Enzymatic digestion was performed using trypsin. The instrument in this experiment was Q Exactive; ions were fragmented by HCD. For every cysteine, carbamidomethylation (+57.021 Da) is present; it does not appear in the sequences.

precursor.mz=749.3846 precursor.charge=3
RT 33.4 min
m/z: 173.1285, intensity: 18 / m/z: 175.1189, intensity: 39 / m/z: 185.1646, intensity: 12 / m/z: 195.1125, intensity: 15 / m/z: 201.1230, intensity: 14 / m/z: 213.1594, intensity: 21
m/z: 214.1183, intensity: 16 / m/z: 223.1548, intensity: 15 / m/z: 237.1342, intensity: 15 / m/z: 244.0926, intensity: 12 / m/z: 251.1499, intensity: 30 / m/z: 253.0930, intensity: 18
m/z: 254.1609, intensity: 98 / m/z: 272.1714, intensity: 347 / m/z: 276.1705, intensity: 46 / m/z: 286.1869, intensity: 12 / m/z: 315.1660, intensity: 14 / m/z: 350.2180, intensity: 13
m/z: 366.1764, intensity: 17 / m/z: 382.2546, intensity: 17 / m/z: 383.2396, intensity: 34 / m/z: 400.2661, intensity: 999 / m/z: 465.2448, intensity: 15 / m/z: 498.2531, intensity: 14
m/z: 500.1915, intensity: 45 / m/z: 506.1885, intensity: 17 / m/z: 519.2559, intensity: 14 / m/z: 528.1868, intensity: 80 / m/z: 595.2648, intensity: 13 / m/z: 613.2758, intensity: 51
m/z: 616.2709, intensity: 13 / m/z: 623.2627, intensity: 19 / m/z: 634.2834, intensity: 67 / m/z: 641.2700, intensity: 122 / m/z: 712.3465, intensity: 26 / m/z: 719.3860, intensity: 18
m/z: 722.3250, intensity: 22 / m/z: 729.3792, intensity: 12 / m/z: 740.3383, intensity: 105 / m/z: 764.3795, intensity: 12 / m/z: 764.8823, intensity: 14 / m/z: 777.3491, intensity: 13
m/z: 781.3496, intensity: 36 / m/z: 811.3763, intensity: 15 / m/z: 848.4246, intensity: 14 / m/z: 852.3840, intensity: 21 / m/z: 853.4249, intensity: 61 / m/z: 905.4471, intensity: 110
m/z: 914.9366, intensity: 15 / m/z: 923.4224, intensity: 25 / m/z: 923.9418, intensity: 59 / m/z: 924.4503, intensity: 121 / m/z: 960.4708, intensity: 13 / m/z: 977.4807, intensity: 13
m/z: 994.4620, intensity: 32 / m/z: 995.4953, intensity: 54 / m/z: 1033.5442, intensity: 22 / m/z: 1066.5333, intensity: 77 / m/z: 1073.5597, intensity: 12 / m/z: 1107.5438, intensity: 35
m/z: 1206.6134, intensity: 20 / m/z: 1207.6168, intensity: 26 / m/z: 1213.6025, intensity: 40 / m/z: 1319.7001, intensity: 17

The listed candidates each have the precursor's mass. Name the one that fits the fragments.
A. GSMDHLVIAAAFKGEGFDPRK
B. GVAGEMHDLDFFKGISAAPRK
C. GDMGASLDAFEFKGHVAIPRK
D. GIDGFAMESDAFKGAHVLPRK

Answer: A
Match counts for b and y ions: 15 for A, 2 for B, 2 for C and 2 for D.

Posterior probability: 0.99
Annotation:
185.1646  LV-CO internal
213.1594  LV internal
214.1183  AAA internal
223.1548  HL-CO internal
244.0926  GEG internal
251.1499  HL internal
253.0930  DH internal
254.1609  PR internal
276.1705  FK internal
286.1869  y2-NH3
315.1660  KGE internal
350.2180  HLV internal
366.1764  DHL internal
382.2546  y3-H2O
383.2396  y3-NH3
400.2661  y3
465.2448  DHLV internal
498.2531  b10 2+
500.1915  a5
528.1868  b5
613.2758  a6
623.2627  b6-H2O
641.2700  b6
712.3465  a7
719.3860  y6
722.3250  b7-H2O
740.3383  b7
764.3795  b15 2+
764.8823  b15 2+ M+1
848.4246  y7
853.4249  b8
905.4471  y8
914.9366  b18-H2O 2+
923.9418  b18 2+
924.4503  b18 2+ M+1
977.4807  b10-H2O
995.4953  b10
1033.5442  y9
1066.5333  b11
1213.6025  b12